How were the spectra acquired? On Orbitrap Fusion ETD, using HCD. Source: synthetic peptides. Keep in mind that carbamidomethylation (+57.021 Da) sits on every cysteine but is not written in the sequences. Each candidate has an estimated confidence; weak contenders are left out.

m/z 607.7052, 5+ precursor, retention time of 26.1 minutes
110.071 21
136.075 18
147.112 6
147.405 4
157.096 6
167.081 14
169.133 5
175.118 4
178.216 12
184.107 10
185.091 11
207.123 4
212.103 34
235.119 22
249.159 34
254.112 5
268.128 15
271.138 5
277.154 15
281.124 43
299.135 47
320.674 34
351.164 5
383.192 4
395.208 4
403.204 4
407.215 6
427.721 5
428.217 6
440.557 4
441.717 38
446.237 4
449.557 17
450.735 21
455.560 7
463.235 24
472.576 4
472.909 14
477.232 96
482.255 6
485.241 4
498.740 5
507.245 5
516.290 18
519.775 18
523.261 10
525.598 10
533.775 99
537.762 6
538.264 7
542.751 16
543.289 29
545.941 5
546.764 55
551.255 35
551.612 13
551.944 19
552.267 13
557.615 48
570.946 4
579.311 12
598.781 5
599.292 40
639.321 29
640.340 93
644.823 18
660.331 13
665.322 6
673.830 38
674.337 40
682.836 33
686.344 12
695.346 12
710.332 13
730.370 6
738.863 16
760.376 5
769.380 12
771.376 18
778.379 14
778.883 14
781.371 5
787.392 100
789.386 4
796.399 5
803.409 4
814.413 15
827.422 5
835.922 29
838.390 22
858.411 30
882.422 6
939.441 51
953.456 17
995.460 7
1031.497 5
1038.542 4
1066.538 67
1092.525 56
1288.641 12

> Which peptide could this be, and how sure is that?
PGSTAHPPHAIPNSPPSTPVPHSMPPSPSR (99%)

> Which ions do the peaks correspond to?
110.071 Imm-H, 157.096 int SP-CO, 167.081 int SP-H2O, 175.118 y1+, 184.107 int PN-CO, 185.091 int SP, 207.123 int HP-CO, 212.103 int PN, 235.119 int HP, 281.124 int PNS-H2O, 299.135 int PNS, 320.674 y6++, 383.192 int PPST, 403.204 int AHPP, 428.217 y4-H2O+, 441.717 b9++, 446.237 y4+, 455.560 b14+++, 477.232 b10++, 482.255 int PSTPV, 516.290 int PPHAI, 523.261 a6+, 533.775 b11++, 537.762 y10-H2O++, 538.264 y10-H2O++ isotope, 543.289 y5+, 546.764 y10++, 551.255 b6+, 552.267 b6+ isotope, 557.615 y16+++, 579.311 int PPSTPV, 639.321 b13++, 640.340 y6+, 644.823 y12++, 673.830 b14-H2O++, 674.337 b14-H2O++ isotope, 682.836 b14++, 686.344 y13-H2O++, 695.346 y13++, 738.863 y14++, 771.376 y7+, 778.379 y15-H2O++, 778.883 y15-NH3++, 787.392 y15++, 796.399 y23+++, 835.922 y16++, 858.411 y8+, 882.422 b9+, 953.456 b10+, 995.460 y9+, 1038.542 a11+, 1066.538 b11+, 1092.525 y10+, 1288.641 y12+